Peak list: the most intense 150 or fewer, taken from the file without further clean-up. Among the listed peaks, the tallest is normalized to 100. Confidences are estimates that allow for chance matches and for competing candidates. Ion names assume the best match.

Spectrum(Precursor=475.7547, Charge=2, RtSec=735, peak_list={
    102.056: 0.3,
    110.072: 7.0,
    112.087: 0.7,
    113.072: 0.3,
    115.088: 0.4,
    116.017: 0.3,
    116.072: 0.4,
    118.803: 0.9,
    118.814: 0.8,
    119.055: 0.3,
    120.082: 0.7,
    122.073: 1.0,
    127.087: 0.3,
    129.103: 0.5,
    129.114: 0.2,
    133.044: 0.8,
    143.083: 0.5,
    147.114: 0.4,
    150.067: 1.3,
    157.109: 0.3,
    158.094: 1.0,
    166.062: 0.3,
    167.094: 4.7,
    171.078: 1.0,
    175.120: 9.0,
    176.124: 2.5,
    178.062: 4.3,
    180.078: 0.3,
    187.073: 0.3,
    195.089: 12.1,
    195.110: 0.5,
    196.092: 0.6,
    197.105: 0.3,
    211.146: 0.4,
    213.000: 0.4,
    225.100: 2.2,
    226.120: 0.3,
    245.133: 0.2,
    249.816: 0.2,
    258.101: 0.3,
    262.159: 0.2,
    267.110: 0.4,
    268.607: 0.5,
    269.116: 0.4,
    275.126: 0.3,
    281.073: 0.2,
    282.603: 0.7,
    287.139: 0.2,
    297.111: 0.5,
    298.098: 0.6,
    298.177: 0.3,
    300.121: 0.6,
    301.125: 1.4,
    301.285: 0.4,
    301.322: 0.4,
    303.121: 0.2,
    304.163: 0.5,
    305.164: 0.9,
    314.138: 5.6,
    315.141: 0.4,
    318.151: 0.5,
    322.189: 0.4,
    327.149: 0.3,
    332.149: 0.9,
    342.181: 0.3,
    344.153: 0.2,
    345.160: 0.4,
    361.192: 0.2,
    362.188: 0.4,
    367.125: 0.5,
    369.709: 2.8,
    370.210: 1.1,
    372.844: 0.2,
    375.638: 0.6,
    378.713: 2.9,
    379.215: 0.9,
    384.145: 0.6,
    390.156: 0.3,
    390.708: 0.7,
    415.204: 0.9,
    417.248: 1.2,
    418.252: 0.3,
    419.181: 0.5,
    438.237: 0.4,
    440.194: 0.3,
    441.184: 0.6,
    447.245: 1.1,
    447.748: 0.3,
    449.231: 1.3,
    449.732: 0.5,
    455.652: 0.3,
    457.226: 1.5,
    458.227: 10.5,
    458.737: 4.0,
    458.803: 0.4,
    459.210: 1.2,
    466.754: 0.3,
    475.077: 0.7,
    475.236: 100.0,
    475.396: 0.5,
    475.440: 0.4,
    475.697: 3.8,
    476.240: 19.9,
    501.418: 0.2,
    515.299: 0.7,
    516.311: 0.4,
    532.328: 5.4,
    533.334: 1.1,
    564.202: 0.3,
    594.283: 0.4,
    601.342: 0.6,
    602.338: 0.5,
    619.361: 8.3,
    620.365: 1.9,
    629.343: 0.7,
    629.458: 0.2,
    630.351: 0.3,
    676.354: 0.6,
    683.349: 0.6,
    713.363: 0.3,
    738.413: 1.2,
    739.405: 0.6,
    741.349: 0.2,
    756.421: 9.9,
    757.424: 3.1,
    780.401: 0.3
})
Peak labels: 195.089 [b2], 756.421 [y6], 175.120 [y1], 619.361 [y5], 110.072 [Imm-H], 314.138 [b3-H2O], 532.328 [y4], 167.094 [a2], 757.424 [y6 M+1], 378.713 [y6^2], 369.709 [y6-H2O^2], 176.124 [y1 M+1], 225.100 [internal-HS], 620.365 [y5 M+1], 459.210 [internal-HHSP], 738.413 [y6-H2O], 370.210 [y6-H2O^2 M+1], 447.245 [y7^2], 533.334 [y4 M+1], 158.094 [y1-NH3], 379.215 [y6^2 M+1], 305.164 [y2-NH3], 332.149 [b3], 112.087 [Imm-R-NH3], 515.299 [y4-NH3], 120.082 [Imm-F], 196.092 [b2 M+1], 419.181 [b4], 602.338 [y5-NH3], 322.189 [y2], 438.237 [y7-H2O^2], 315.141 [b3-H2O M+1], 211.146 [internal-PL], 466.754 [precursor-H2O^2], 197.105 [internal-HS-CO], 157.109 [y1-H2O], 275.126 [internal-HH], 298.177 [internal-SPL], 447.748 [y7^2 M+1], 129.114 [Imm-R]
Likeliest peptide: GHHSPLFR
Probability correct: 0.99
Not ruled out: none
Mods: none | Formula: C43H63N15O10 | Error: +7.0 ppm | Matched intensity: 34% | Bond coverage: 6 of 7 | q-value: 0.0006 | Source protein: Chitinase-3-like protein 1 (CHI3L1, P36222) | Cleavage: one end was not made by the enzyme | Order taken from the database: P5-L6

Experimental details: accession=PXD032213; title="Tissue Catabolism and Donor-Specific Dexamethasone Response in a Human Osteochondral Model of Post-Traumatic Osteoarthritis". Sample species: Homo sapiens. Experimental condition: material: explant culture medium; clinical group: normal (Collins grade 0-1); treatment: mechanical injury + TNF-alpha/IL-6/sIL-6R; dose: 60% strain impact; 25 ng/mL TNF-alpha + 50 ng/mL IL-6 + 250 ng/mL sIL-6R; time: pooled medium days 3-21; medium: low-glucose phenol red-free DMEM. Digestion: trypsin. The instrument in this experiment was Q Exactive HF-X; ions were fragmented by HCD.